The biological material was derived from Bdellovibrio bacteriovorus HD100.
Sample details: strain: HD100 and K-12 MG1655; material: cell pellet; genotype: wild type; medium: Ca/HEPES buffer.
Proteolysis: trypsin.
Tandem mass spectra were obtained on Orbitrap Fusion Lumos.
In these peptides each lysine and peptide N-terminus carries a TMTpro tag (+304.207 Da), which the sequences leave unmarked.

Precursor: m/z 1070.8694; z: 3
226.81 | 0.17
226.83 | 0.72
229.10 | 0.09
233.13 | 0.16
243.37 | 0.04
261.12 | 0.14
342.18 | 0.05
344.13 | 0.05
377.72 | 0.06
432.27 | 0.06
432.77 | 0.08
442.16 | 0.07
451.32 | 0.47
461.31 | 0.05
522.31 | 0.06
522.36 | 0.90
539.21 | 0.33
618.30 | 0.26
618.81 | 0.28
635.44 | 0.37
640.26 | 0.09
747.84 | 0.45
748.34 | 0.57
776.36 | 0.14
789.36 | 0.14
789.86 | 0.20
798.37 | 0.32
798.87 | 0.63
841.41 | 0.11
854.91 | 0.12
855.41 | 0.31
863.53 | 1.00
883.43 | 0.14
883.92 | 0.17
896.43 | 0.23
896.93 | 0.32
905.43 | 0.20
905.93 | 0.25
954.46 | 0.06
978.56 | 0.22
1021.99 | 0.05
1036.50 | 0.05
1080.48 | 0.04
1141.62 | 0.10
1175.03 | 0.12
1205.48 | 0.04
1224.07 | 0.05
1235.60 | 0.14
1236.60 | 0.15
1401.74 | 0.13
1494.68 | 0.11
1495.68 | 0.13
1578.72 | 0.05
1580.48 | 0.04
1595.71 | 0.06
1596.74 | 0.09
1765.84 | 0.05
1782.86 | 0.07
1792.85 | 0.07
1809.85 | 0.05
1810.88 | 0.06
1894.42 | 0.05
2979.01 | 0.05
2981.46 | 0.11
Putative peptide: RYEYGFDSGDTITPYYDPMIAK
P(correct): 99%
PTMs: only the fixed ones
Intensity explained: 68%
Bonds covered: 12 of 21
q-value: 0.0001
Species: Bdellovibrio bacteriovorus
What each peak is: 229.10 (internal PM); 233.13 (internal PY-CO); 261.12 (internal PY); 342.18 (internal PMI); 344.13 (internal DPM); 432.27 (y5++); 442.16 (internal YYD); 451.32 (y1); 461.31 (b1); 522.36 (y2); 539.21 (internal PYYD); 618.30 (b7++); 618.81 (b7++ iso1); 635.44 (y3); 747.84 (b10++); 748.34 (b10++ iso1); 789.36 (b11-H2O++); 789.86 (b11-H2O++ iso1); 798.37 (b11++); 854.91 (b12++); 863.53 (y5); 896.43 (b13-H2O++); 896.93 (b13-NH3++); 905.43 (b13++); 905.93 (b13++ iso1); 978.56 (y6); 1141.62 (y7); 1235.60 (b7); 1236.60 (b7 iso1); 1401.74 (y9); 1494.68 (b10); 1495.68 (b10 iso1); 1809.85 (b13)